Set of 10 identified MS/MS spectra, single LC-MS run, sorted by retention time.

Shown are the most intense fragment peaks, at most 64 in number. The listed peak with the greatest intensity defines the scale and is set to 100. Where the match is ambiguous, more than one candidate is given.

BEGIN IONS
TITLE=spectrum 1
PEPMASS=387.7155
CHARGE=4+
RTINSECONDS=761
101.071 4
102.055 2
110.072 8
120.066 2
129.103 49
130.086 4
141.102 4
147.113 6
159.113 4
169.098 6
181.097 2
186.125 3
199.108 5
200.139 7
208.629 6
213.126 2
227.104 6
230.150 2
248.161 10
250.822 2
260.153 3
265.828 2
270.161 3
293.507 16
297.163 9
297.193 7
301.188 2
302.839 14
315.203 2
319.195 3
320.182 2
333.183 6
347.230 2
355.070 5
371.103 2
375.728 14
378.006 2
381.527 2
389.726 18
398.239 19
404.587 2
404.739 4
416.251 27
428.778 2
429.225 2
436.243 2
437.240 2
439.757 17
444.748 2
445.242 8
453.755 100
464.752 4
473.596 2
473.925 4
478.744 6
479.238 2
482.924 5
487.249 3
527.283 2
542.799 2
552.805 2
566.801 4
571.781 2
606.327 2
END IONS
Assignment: HRRSQLQPEPAKT
Confidence: 0.99
Alternatives: -
Fragment ions:
101.071: immonium Q
102.055: y1-H2O
110.072: immonium H
120.066: y1
141.102: internal PA-CO
169.098: internal PA
199.108: internal PE-CO
200.139: internal AK
208.629: y4^2
227.104: internal PE
230.150: y2-H2O
248.161: y2
260.153: b6^3
297.193: internal PAK
301.188: y3-H2O
302.839: b7^3
319.195: y3
333.183: b5^2
389.726: b6^2
398.239: y4-H2O
416.251: y4
444.748: b7-H2O^2
445.242: b7-NH3^2
453.755: b7^2
527.283: y5-H2O
566.801: b9^2
606.327: b10-H2O^2

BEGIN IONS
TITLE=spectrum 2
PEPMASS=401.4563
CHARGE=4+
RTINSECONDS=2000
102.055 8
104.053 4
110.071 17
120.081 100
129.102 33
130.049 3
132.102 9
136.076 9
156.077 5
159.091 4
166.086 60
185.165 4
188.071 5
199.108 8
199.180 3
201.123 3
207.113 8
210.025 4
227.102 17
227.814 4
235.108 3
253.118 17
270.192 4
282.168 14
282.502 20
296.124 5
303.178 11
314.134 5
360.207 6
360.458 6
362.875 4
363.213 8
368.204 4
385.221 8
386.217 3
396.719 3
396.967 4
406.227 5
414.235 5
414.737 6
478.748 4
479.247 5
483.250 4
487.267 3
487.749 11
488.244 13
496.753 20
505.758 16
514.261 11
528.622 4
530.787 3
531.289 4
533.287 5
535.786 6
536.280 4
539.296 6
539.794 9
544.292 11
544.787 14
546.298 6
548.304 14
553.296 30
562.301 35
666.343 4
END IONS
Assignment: QARKGGHSSTLPESF with an M+1 precursor
Confidence: 0.90
Alternatives: -
Fragment ions:
102.055: immonium E
110.071: immonium H
120.081: immonium F
166.086: y1
199.108: internal PE-CO
227.102: internal PE
235.108: y2-H2O
253.118: y2
296.124: internal PES-H2O
314.134: internal PES
368.204: b7^2
496.753: b10-H2O^2
505.758: b10^2
553.296: b11-H2O^2
562.301: b11^2
666.343: b13-H2O^2

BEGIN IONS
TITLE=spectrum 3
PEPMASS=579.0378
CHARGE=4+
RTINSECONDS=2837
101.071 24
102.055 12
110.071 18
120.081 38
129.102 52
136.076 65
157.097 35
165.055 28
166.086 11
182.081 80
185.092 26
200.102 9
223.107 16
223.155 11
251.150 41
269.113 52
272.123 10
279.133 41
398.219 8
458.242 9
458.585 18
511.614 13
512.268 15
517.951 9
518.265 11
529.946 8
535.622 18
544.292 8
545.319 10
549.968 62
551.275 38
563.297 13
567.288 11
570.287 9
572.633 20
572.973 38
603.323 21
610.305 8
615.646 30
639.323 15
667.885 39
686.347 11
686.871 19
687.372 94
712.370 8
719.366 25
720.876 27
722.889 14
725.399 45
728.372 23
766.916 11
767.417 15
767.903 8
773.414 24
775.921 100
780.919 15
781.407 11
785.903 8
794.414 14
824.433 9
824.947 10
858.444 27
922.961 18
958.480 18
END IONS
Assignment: SGNKADLANKRAVDFQEAQSY with an M+1 precursor
Confidence: 0.90
Alternatives: -
Fragment ions:
101.071: immonium Q
102.055: immonium E
120.081: immonium F
136.076: immonium Y
182.081: y1
269.113: y2
529.946: b15^3
572.633: b16^3
615.646: b17^3
639.323: b18^3
686.347: b7
712.370: b14-NH3^2
720.876: b14^2
785.903: b15-NH3^2
794.414: b15^2
858.444: b16^2
922.961: b17^2
958.480: b18^2

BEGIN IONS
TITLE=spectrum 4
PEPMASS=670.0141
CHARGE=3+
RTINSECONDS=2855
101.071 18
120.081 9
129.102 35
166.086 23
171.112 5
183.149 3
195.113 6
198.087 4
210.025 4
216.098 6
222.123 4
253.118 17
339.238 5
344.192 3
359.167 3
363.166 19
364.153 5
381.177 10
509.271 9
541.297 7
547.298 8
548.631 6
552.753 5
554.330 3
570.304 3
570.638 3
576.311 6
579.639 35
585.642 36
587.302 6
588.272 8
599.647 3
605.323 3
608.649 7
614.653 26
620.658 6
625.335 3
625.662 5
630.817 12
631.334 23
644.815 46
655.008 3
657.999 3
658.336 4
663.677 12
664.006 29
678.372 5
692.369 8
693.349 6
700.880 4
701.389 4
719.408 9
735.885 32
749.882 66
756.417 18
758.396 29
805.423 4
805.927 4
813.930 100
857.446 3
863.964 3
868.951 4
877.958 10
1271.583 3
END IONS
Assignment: DSRGETTGSGRAIPIKQSF with an M+1 precursor
Confidence: 0.99
Alternatives: -
Fragment ions:
101.071: immonium Q
120.081: immonium F
166.086: y1
198.087: internal QS-H2O
216.098: internal QS
253.118: y2
339.238: internal PIK
344.192: internal KQS
359.167: b3
363.166: y3-H2O
364.153: y3-NH3
381.177: y3
509.271: y4
552.753: b11^2
554.330: internal PIKQS
588.272: b12^2
605.323: y5-NH3
631.334: y18^3
644.815: b13^2
663.677: p-H2O^3
664.006: p-NH3^3
719.408: y6
749.882: b15^2
805.423: b16-NH3^2
805.927: b16-NH3^2+i
813.930: b16^2
868.951: b17-H2O^2
877.958: b17^2
1271.583: b13-NH3

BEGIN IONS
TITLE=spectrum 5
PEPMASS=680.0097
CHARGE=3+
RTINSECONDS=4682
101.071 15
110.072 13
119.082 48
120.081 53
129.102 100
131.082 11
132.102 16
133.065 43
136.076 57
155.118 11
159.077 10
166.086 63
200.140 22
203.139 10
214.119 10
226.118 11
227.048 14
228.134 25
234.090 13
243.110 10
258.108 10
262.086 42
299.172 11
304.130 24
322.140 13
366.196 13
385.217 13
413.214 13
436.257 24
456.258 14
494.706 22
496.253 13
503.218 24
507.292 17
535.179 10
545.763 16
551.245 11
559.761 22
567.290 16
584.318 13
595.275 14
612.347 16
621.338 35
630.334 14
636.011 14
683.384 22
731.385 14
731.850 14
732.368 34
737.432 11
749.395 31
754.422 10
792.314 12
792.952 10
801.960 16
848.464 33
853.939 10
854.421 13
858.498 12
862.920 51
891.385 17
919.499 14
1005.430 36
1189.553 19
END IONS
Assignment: TC[+57.0215]SGEKEVNLAVQNAKAAF with an M+1 precursor
Confidence: 0.99
Alternatives: -
Fragment ions:
101.071: immonium Q
120.081: immonium F
166.086: y1
234.090: a2
262.086: b2
299.172: internal NLA
385.217: internal NAKA
413.214: internal AVQN
436.257: y4
494.706: b9-NH3^2
503.218: b9^2
507.292: y5
535.179: b5
551.245: b10-NH3^2
559.761: b10^2
595.275: b11^2
621.338: y6
732.368: y7-NH3
749.395: y7
792.314: b7
848.464: y8
891.385: b8
919.499: y9
1005.430: b9
1189.553: b11

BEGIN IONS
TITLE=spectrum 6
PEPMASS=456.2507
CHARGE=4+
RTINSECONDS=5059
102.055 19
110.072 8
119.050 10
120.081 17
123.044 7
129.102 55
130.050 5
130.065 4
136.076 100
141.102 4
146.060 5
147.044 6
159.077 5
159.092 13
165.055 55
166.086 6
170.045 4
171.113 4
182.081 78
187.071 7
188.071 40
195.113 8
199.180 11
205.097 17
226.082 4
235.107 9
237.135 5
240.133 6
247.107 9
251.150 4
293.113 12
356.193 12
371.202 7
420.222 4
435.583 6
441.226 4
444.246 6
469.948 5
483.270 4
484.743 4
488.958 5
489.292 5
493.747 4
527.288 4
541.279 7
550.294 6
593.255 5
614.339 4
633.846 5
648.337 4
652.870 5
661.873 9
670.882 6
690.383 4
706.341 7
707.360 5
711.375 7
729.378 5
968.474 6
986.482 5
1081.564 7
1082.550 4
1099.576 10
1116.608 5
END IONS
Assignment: EKSRLDQELKLIGEY with an M+1 precursor
Confidence: 0.90
Alternatives: -
Fragment ions:
102.055: a1
136.076: immonium Y
159.077: internal GE-CO
171.113: internal IG
182.081: y1
187.071: internal GE
240.133: b2-H2O
293.113: y2-H2O
356.193: b6-H2O^2
420.222: b7-H2O^2
483.270: b4-H2O
484.743: b8-H2O^2
493.747: b8^2
541.279: b9-H2O^2
550.294: b9^2
614.339: b10^2
661.873: b11-H2O^2
670.882: b11^2
711.375: b6-H2O
729.378: b6
968.474: b8-H2O
986.482: b8
1081.564: b9-H2O
1082.550: b9-NH3
1099.576: b9

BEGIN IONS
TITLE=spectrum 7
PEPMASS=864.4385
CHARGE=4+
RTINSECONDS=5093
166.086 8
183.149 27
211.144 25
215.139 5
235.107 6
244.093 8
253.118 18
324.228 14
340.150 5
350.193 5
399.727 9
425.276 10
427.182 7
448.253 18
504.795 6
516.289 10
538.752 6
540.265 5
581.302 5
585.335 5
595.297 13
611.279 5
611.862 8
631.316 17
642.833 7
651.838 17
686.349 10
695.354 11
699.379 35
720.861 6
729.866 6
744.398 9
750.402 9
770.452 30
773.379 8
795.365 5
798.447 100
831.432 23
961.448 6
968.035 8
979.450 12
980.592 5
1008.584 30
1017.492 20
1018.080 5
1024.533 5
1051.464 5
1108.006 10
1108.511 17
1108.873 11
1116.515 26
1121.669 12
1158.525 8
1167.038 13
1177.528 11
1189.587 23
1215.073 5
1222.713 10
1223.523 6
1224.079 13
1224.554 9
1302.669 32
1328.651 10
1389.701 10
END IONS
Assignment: RTDIVGGVPIITPTQKEEVNEC[+57.0215]GESIDRNNL with an M+1 precursor
Confidence: 0.90
Alternatives: -
Fragment ions:
183.149: internal PI-CO
211.144: internal PI
215.139: internal IT
244.093: internal NE
324.228: internal PII
350.193: b7^2
399.727: b8^2
425.276: internal PIIT
448.253: b9^2
504.795: b10^2
516.289: y4
585.335: b5
611.862: b12^2
631.316: y5
699.379: b7
744.398: y6
770.452: a8
798.447: b8
831.432: y7
968.035: b18^2
980.592: a10
1008.584: b10
1017.492: y9
1108.006: y19-NH3^2
1108.511: y19-NH3^2+i
1116.515: y19^2
1121.669: b11
1158.525: y20-NH3^2
1167.038: y20^2
1177.528: y10
1215.073: y21-NH3^2
1222.713: b12
1328.651: y23^2

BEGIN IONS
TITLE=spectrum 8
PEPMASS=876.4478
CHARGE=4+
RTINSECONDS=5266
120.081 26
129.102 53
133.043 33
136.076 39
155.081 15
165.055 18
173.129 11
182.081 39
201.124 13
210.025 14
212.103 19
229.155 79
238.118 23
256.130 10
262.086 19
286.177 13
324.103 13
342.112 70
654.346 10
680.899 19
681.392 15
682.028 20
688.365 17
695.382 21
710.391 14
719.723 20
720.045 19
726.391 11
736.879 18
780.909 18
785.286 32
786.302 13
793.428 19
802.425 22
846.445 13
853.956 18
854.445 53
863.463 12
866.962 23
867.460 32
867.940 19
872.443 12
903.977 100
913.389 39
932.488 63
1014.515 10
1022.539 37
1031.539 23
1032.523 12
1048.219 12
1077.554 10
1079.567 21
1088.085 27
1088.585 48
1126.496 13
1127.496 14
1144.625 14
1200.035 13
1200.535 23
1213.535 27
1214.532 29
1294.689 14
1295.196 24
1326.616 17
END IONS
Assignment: DGRKIKVKGYEN[+0.9840]GNFVGPTIISNVKPNMTC[+57.0215]Y with an M+2 precursor
Confidence: 0.85
Alternatives: -
Fragment ions:
120.081: immonium F
133.043: immonium C(cam)
136.076: immonium Y
155.081: internal GP
173.129: internal IS-CO
182.081: y1
201.124: internal IS
212.103: internal PN
238.118: internal GPT-H2O
256.130: internal GPT
262.086: internal TC[+57.0215]
324.103: y2-H2O
342.112: y2
654.346: b18^3
695.382: b12^2
780.909: b14^2
854.445: b15^2
863.463: b24^3
903.977: b16^2
913.389: y7
932.488: b17^2
1022.539: b19-H2O^2
1031.539: b19^2
1079.567: b20-NH3^2
1088.085: b20^2
1088.585: b20^2+i
1126.496: y9
1127.496: y9+i
1144.625: b21^2
1213.535: y10
1214.532: y10+i
1294.689: b24^2
1295.196: b24^2+i
1326.616: y11

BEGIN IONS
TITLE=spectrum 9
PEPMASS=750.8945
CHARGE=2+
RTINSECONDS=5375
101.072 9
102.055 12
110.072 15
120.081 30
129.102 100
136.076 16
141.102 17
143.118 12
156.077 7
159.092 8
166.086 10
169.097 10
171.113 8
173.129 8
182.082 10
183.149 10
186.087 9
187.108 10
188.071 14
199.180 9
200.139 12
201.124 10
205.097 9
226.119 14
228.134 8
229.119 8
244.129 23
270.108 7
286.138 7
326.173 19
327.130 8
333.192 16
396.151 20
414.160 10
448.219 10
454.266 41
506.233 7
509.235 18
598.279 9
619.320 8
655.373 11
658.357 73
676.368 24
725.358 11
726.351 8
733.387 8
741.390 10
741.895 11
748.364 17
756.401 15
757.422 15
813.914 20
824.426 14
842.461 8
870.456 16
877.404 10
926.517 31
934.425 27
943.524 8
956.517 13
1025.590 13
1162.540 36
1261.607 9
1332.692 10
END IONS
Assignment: QGTGSLAQVPLDKW with an M+1 precursor
Confidence: 0.99
Alternatives: -
Fragment ions:
101.072: a1
159.092: immonium W
186.087: b2
205.097: y1
270.108: b3-NH3
326.173: internal PLD
327.130: b4-NH3
333.192: y2
414.160: b5-NH3
448.219: y3
454.266: internal PLDK
598.279: b7-NH3
658.357: y5
725.358: b8-H2O
741.390: p-H2O^2
741.895: p-H2O^2+i
757.422: y6
824.426: b9-H2O
956.517: y8

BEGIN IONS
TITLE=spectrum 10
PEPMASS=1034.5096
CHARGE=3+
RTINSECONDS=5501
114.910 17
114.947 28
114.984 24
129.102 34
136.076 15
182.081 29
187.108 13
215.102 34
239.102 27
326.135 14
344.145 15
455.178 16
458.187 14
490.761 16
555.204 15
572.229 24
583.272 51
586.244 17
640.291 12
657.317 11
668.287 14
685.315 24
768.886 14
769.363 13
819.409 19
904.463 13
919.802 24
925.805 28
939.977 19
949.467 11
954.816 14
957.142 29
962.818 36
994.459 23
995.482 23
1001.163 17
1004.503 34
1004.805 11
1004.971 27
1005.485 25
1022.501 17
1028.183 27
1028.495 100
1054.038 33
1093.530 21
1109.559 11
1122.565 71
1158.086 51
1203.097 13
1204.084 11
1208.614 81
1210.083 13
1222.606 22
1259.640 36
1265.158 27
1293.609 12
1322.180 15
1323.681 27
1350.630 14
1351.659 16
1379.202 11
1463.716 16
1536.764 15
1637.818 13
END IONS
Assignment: VDENNLTAHVEAGITGQELERQLKESGY with an M+1 precursor
Confidence: 0.99
Alternatives: -
Fragment ions:
136.076: immonium Y
182.081: y1
187.108: a2
215.102: b2
239.102: y2
326.135: y3
344.145: b3
455.178: y4
458.187: b4
490.761: y8^2
555.204: b5-NH3
572.229: b5
583.272: y5
657.317: a6
668.287: b6-NH3
685.315: b6
768.886: y13^2
819.409: y14^2
904.463: y16^2
919.802: y25^3
939.977: y17^2
962.818: y26^3
994.459: b9
1004.503: y18^2
1028.183: p-H2O^3
1028.495: p-NH3^3
1054.038: y19^2
1093.530: b10
1109.559: y9
1122.565: y20^2
1158.086: y21^2
1203.097: b22^2
1208.614: y22^2
1259.640: b23^2
1265.158: y23^2
1293.609: b12
1322.180: y24^2
1323.681: b24^2
1350.630: b13
1379.202: y25^2
1463.716: b14
1536.764: y13
1637.818: y14

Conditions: The sample under study is from Homo sapiens. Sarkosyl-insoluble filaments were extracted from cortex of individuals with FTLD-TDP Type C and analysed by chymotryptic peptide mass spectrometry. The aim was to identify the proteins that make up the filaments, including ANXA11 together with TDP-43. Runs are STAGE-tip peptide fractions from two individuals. The sample: material: prefrontal cortex, sarkosyl-insoluble filament extract; clinical group: FTLD-TDP type C; extract: sarkosyl-insoluble, chymotrypsin digest; fraction: 3. Digest: chymotrypsin. Mass spectrometer: Q Exactive Plus. Fragmentation method: HCD.